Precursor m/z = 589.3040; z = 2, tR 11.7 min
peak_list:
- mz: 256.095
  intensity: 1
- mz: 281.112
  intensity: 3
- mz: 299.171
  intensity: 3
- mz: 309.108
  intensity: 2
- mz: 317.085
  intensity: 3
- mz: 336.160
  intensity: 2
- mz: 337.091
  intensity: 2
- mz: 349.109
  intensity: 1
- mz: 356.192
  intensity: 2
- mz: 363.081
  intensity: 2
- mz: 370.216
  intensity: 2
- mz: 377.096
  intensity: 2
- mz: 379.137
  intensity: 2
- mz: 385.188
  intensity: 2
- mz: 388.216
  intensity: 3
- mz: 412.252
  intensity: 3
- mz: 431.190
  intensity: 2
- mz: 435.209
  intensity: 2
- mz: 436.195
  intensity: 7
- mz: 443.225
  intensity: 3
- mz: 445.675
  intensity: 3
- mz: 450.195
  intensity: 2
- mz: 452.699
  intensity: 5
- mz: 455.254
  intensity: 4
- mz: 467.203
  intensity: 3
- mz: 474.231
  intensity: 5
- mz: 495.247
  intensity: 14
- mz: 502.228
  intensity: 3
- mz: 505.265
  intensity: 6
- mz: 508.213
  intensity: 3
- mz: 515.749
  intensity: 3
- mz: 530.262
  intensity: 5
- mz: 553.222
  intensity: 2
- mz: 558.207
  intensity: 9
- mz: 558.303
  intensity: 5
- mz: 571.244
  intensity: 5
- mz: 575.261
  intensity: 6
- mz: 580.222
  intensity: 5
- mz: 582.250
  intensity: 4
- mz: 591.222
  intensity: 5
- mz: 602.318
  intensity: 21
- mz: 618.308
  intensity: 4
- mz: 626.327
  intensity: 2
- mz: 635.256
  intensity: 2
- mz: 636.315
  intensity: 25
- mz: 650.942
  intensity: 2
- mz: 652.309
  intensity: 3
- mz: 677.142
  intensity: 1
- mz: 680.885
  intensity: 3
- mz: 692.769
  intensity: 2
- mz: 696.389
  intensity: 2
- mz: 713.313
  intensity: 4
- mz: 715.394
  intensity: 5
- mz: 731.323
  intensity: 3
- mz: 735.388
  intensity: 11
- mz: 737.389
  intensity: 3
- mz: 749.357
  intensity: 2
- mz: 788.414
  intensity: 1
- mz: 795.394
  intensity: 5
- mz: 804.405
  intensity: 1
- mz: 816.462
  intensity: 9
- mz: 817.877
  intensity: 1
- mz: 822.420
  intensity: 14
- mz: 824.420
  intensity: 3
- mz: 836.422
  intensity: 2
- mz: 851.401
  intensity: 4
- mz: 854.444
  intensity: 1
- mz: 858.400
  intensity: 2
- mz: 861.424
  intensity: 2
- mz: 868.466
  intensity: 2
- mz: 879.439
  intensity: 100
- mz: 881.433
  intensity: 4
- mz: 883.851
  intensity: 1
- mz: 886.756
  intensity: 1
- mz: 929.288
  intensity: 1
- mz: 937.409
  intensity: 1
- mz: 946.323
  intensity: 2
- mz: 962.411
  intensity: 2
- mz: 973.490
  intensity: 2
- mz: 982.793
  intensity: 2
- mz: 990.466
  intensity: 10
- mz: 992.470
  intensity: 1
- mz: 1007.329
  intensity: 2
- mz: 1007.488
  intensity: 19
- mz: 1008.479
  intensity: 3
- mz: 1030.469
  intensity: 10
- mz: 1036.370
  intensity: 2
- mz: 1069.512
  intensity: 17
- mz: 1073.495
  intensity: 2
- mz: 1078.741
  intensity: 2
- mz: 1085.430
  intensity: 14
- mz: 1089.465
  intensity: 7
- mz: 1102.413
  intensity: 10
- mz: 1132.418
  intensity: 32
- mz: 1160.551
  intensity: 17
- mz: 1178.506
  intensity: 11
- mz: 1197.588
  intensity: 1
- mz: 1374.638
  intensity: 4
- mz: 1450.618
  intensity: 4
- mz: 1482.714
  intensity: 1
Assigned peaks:
- y3 +TC(+57.02)R, 436.195
- y5 +TV, 636.315
- y6 +V, 735.388
- y7 +S, 822.420
- y8 +G, 879.439
- y9 +Q, 1007.488
- b2 +(+57.02)-LQ, 299.171
- b3 +G, 356.192
- b4 +S, 443.225
- y5-H2O, 618.308
- y7-H2O, 804.405
- y8-H2O, 861.424
- y9-NH3, 990.466
- y9-H2O++, 495.247
Peptide: (+57.02)-LQGSVTVTC(+57.02)R [very likely]
PTMs: carbamidomethylation on the N-terminus and carbamidomethylation on C9
Error: +1.1 ppm
Matched intensity: 37%
Backbone bonds with an ion: 6 of 9
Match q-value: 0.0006
Neutral mass: 1176.593 Da

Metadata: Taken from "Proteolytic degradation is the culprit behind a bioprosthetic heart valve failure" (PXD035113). Organism(s): Homo sapiens. For digestion, trypsin was used. The mass spectrometer was maXis.